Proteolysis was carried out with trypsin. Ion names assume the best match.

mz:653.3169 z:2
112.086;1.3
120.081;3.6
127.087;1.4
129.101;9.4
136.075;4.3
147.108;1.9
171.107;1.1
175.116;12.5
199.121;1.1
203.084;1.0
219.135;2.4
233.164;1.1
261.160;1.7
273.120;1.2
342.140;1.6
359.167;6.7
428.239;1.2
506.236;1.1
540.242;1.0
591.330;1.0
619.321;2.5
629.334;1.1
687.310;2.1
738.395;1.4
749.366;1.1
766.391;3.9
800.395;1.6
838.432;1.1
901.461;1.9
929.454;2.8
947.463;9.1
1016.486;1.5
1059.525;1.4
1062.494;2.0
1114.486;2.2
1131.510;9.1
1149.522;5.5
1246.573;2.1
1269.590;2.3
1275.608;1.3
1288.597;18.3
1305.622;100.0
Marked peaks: 175.116 -> y1 +R, 540.242 -> y4 +YSD, 687.310 -> y5 +F, 800.395 -> y6 +I, 947.463 -> y7 +F, 1062.494 -> y8 +D, 1149.522 -> y9 +S, 359.167 -> b3 +RSD, 506.236 -> b4 +F, 619.321 -> b5 +I, 766.391 -> b6 +F, 929.454 -> b7 +Y, 1016.486 -> b8 +S, 1131.510 -> b9 +D, 273.120 -> y2-NH3, 342.140 -> b3-NH3, 749.366 -> b6-NH3, 1114.486 -> b9-NH3, 591.330 -> a5, 738.395 -> a6, 901.461 -> a7, 1305.622 -> prec, 112.086 -> R-NH3 immonium, 120.081 -> F immonium, 136.075 -> Y immonium
Likeliest peptide: RSDFIFYSDR (0.99)
Elemental formula: C59H84N16O18 | Error: +3.3 ppm | Share of listed intensity explained: 78% | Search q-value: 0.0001 | Neutral mass: 1304.619 Da | Residues whose order the peaks leave open: none